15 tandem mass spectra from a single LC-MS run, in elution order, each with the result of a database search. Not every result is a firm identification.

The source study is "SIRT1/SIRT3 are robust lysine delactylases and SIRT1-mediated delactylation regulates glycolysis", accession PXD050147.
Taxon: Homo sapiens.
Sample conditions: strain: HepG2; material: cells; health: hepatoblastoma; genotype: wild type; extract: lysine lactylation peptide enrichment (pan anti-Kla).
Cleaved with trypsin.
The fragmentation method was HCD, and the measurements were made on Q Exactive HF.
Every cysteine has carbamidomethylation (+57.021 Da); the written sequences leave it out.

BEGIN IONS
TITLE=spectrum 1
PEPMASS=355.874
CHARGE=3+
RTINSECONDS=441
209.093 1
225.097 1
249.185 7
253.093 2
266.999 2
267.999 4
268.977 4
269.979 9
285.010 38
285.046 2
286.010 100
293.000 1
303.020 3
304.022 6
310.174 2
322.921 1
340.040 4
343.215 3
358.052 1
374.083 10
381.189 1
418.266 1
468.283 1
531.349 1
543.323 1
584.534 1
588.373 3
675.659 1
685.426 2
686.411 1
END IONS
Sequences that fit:
1) KDHPGLK(lac)AK	doubtful
2) KDHPGLKAK(lac)	doubtful
The peaks do not settle the modification site.
Peaks accounted for (first sequence): 343.215 y(6)²⁺, 381.189 b(3), 418.266 y(3), 531.349 y(4), 588.373 y(5), 685.426 y(6)

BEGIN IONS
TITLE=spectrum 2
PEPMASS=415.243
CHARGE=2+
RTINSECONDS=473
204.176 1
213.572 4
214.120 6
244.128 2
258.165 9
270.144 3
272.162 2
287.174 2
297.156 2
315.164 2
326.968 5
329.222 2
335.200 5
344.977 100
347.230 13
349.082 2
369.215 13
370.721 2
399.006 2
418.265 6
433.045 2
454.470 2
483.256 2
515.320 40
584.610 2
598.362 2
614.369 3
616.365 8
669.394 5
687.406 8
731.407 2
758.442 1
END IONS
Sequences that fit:
1) AAATPAK(lac)K	leaning
Peaks accounted for: 214.120 b(3), 244.128 int. AAT, 258.165 y(4)²⁺, 270.144 int. ATP, 272.162 int. AK(lac), 287.174 a(4), 297.156 b(4)-H2O, 315.164 b(4), 329.222 y(2)-H2O, 335.200 y(6)-H2O²⁺, 347.230 y(2), 369.215 int. PAK(lac), 370.721 y(7)-H2O²⁺, 418.265 y(3), 483.256 b(6), 515.320 y(4), 598.362 y(5)-H2O, 616.365 y(5), 669.394 y(6)-H2O, 687.406 y(6), 758.442 y(7)

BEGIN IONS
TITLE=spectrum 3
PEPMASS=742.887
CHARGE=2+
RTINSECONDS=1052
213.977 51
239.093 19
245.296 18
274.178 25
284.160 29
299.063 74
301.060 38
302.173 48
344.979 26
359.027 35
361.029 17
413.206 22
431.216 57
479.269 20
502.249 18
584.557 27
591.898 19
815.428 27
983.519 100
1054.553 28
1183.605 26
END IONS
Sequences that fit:
1) K(lac)TEAPAAPAAQETK	tentative
Peaks accounted for: 274.178 a(2), 284.160 b(2)-H2O, 302.173 b(2), 413.206 b(3)-H2O, 431.216 b(3), 502.249 b(4), 815.428 y(8), 983.519 y(10), 1054.553 y(11), 1183.605 y(12)

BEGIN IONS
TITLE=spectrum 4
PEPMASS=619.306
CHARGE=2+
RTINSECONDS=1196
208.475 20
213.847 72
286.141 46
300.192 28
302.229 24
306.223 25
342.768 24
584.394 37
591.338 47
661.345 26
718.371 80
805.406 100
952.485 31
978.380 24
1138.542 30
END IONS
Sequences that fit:
1) VGEFSGANK(lac)EK	leaning
2) VGEFSGANKEK(lac)	doubtful
The peaks do not settle the modification site.
Peaks accounted for (first sequence): 286.141 b(3), 661.345 y(5), 718.371 y(6), 805.406 y(7), 952.485 y(8), 1138.542 y(10)

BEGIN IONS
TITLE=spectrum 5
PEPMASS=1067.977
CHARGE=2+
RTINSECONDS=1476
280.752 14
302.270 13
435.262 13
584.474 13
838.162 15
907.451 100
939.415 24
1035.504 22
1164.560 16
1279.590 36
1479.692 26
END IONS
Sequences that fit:
1) AGEPDGESLDEQPSSSSSK(lac)R	doubtful
Peaks accounted for: 907.451 y(8), 939.415 y(17)²⁺, 1035.504 y(9), 1164.560 y(10), 1279.590 y(11), 1479.692 y(13)

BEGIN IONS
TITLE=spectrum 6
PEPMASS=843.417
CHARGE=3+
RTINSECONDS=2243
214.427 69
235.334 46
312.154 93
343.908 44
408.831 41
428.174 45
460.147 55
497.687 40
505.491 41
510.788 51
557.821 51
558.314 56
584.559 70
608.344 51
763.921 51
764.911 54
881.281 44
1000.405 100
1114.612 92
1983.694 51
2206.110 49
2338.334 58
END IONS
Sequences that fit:
1) IPCDSPQSDPVDTPTSTK(lac)QRPK as its M+2 isotope	doubtful
2) IPCDSPQSDPVDTPTSTKQRPK(lac) as its M+2 isotope	doubtful
The peaks do not settle the modification site.
Peaks accounted for (first sequence): 557.821 y(9)²⁺, 608.344 y(10)²⁺, 763.921 y(13)²⁺, 1000.405 b(9)

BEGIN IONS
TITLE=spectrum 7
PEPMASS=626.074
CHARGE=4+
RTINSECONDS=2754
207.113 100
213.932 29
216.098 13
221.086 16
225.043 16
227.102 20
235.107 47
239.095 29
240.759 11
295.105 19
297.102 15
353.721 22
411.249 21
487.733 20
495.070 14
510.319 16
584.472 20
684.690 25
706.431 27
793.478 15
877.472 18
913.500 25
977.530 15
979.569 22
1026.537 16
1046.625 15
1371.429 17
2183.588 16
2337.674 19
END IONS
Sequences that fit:
1) SFSQPEAGGSHHK(lac)VSVSPVVHVR as its M+1 isotope	tentative
Peaks accounted for: 207.113 a(2), 216.098 int. SQ, 227.102 int. PE, 235.107 b(2), 353.721 y(6)²⁺, 411.249 y(3), 510.319 y(4), 706.431 y(6), 793.478 y(7), 877.472 y(16)²⁺, 977.530 y(18)²⁺, 979.569 y(9)

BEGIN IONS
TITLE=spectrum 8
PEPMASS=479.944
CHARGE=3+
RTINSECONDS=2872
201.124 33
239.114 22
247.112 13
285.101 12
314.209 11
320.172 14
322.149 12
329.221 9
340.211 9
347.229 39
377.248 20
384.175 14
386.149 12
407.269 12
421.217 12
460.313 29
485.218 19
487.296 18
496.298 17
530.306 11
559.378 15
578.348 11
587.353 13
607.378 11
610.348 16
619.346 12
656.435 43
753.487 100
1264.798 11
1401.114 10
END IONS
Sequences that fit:
1) SLVM(ox)HTPPVLK(lac)K	leaning
2) SLVM(ox)HTPPVLKK(lac)	doubtful
The peaks do not settle the modification site.
Peaks accounted for (first sequence): 201.124 b(2), 239.114 int. HT, 247.112 int. VM(ox), 285.101 int. M(ox)H, 314.209 int. LK(lac), 329.221 y(2)-H2O, 347.229 y(2), 377.248 y(6)²⁺, 386.149 int. M(ox)HT, 460.313 y(3), 485.218 int. VM(ox)HT, 487.296 y(8)-H2O²⁺, 496.298 y(8)²⁺, 559.378 y(4), 587.353 y(10)-CH4SO²⁺, 607.378 int. PPVLK(lac), 610.348 y(10)-H2O²⁺, 619.346 y(10)²⁺, 656.435 y(5), 753.487 y(6)

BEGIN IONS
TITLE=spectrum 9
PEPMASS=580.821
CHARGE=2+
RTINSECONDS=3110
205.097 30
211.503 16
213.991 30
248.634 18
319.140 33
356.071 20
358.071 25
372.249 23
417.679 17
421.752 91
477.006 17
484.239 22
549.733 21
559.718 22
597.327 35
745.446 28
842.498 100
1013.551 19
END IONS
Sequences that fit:
1) FGNPGEK(lac)LVK	doubtful
Peaks accounted for: 205.097 b(2), 319.140 b(3), 421.752 y(7)²⁺, 484.239 int. PGEK(lac), 597.327 int. PGEK(lac)L, 745.446 y(6), 842.498 y(7)

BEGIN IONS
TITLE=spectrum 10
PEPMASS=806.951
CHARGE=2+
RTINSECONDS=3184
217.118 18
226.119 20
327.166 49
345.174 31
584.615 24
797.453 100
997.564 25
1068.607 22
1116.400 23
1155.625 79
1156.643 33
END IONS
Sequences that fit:
1) ATATISAK(lac)PQITNPK	tentative
Peaks accounted for: 226.119 b(3)-H2O, 327.166 b(4)-H2O, 345.174 b(4), 797.453 y(7), 997.564 y(8), 1068.607 y(9), 1155.625 y(10)

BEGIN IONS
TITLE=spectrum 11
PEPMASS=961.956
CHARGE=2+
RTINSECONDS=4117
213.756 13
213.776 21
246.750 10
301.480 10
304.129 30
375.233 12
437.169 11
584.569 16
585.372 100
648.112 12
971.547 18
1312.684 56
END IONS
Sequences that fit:
1) SSFSSDPDESEGIPLK(lac)R	tentative
Peaks accounted for: 304.129 b(3)-H2O, 375.233 y(2), 437.169 int. FSSD, 585.372 y(4), 971.547 y(8), 1312.684 y(11)

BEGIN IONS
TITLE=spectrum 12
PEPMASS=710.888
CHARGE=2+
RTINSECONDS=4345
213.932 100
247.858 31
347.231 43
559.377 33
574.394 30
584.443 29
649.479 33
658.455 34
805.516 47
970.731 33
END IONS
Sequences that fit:
1) TAAENEFVVLK(lac)K	doubtful
2) TAAENEFVVLKK(lac)	doubtful
The peaks do not settle the modification site.
Peaks accounted for (first sequence): 347.231 y(2), 559.377 y(4), 658.455 y(5), 805.516 y(6)

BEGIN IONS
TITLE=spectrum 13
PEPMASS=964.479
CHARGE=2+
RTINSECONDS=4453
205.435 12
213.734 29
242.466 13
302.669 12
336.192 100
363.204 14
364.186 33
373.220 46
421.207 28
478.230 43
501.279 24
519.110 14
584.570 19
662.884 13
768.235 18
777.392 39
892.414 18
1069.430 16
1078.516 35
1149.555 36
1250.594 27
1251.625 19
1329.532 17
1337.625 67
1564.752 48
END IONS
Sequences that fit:
1) K(lac)YGGISTASVDFEQPTR	fairly confident
Cleavages seen: 11 of 16
Peaks accounted for: 336.192 a(2), 364.186 b(2), 373.220 y(3), 421.207 b(3), 478.230 b(4), 501.279 y(4), 777.392 y(6), 892.414 y(7), 1078.516 y(9), 1149.555 y(10), 1250.594 y(11), 1337.625 y(12), 1564.752 y(15)

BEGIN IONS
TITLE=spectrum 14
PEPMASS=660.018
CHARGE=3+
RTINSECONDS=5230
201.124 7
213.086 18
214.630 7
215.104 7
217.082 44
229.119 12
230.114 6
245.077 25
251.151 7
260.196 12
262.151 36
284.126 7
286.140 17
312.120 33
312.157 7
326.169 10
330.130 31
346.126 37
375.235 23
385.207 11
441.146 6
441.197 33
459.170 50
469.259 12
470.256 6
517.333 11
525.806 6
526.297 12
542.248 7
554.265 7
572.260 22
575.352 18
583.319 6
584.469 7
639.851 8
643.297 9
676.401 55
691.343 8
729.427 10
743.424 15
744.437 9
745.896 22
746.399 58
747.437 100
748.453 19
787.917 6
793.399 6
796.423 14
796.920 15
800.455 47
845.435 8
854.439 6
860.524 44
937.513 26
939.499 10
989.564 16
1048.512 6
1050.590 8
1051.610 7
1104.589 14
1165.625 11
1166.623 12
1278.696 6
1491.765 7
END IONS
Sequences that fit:
1) VGIDTPDIDIHGPEGK(lac)LK as its M+2 isotope	fairly confident
Cleavages seen: 11 of 17
Peaks accounted for: 260.196 y(2), 284.126 int. GPE, 286.140 int. GID, 326.169 int. PDI, 385.207 b(4), 441.197 int. PDID, 469.259 y(8)²⁺, 517.333 y(4), 525.806 y(9)²⁺, 583.319 b(6), 639.851 y(11)²⁺, 691.343 int. PDIDIH, 743.424 y(6), 745.896 y(13)²⁺, 746.399 y(13)²⁺ 13C, 787.917 y(14)-NH3²⁺, 793.399 b(8)-H2O, 796.423 y(14)²⁺, 796.920 y(14)²⁺ 13C, 800.455 y(7), 845.435 y(15)-NH3²⁺, 937.513 y(8), 1050.590 y(9), 1165.625 y(10), 1166.623 y(10) 13C, 1278.696 y(11)

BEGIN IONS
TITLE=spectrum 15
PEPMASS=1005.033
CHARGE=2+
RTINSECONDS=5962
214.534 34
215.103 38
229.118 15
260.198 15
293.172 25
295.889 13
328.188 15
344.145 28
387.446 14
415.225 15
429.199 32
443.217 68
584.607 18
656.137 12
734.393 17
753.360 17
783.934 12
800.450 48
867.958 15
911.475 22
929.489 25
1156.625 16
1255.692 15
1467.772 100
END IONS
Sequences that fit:
1) VDIDVPDVNIEGPDAK(lac)LK	leaning
Peaks accounted for: 215.103 b(2), 229.118 int. DI, 260.198 y(2), 328.188 b(3), 344.145 int. DID, 443.217 b(4), 734.393 y(13)²⁺, 783.934 y(14)²⁺, 800.450 y(7), 911.475 y(8)-H2O, 929.489 y(8), 1156.625 y(10), 1255.692 y(11), 1467.772 y(13)